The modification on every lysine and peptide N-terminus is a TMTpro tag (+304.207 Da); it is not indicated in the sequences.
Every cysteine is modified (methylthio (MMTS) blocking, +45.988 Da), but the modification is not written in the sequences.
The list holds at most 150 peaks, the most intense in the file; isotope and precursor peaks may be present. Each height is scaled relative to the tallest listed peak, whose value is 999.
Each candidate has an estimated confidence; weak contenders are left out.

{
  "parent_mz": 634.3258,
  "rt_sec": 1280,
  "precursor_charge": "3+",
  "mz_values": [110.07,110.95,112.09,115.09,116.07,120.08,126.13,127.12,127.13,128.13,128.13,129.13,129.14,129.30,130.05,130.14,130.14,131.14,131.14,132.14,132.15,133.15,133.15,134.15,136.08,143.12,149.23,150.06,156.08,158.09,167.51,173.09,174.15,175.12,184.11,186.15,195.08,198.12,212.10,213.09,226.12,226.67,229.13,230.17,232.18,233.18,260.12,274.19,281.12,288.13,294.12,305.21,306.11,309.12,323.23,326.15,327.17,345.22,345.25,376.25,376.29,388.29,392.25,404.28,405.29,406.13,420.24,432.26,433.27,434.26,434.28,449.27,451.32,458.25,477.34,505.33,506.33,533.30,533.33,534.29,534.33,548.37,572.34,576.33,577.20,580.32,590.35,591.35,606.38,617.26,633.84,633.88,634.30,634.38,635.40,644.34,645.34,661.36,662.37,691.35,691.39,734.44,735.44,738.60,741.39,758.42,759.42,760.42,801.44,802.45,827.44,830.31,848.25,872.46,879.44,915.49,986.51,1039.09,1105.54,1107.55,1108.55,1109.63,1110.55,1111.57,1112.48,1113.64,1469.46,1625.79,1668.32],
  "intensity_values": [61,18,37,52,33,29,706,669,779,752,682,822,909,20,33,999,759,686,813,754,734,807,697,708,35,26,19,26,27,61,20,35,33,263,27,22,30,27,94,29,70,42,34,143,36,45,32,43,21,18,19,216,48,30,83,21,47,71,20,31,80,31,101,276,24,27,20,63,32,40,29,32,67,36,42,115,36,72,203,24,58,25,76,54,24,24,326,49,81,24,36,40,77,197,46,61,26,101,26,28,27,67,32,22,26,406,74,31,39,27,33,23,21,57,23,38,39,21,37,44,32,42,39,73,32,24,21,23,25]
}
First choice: VEGPNNNNPQTSAVR
Match probability: 0.99
Error: -8.8 ppm
Matched intensity: 84%
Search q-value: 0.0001
Source protein: General transcription factor II-I (GTF2I, P78347)
Position in protein: 688-702
Measured neutral mass: 1899.956 Da
Interpreted peaks: 112.09 [immonium R-NH3], 126.13 [tag reporter], 127.12 [tag reporter], 127.13 [tag reporter], 128.13 [tag reporter], 128.13 [tag reporter], 129.13 [tag reporter], 129.14 [tag reporter], 130.14 [tag reporter], 130.14 [tag reporter], 131.14 [tag reporter], 131.14 [tag reporter], 132.14 [tag reporter], 132.15 [tag reporter], 133.15 [tag reporter], 133.15 [tag reporter], 134.15 [tag reporter], 158.09 [y1-NH3], 175.12 [y1], 184.11 [internal PN-CO], 198.12 [internal PQ-CO], 212.10 [internal PN], 226.12 [internal PQ], 260.12 [internal TSA], 274.19 [y2], 305.21 [whole tag], 326.15 [internal PNN], 327.17 [internal PQT], 345.22 [y3], 376.29 [a1], 404.28 [b1], 405.29 [b1 isotope], 432.26 [y4], 505.33 [a2], 506.33 [a2 isotope], 533.30 [y5], 533.33 [b2], 572.34 [b3-H2O], 590.35 [b3], 591.35 [b3 isotope], 644.34 [y6-NH3], 645.34 [y6-NH3 isotope], 661.36 [y6], 662.37 [y6 isotope], 741.39 [y7-NH3], 758.42 [y7], 759.42 [y7 isotope], 760.42 [y7 2nd isotope], 801.44 [b5], 802.45 [b5 isotope], 872.46 [y8], 915.49 [b6], 986.51 [y9]

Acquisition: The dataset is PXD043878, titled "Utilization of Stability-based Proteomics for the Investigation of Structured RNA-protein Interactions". The sample was taken from Homo sapiens. Conditions of this sample: strain: LNCaP; material: nuclear lysate. The proteins were cleaved with trypsin. Tandem mass spectra were obtained on Orbitrap Exploris 480 by means of HCD fragmentation.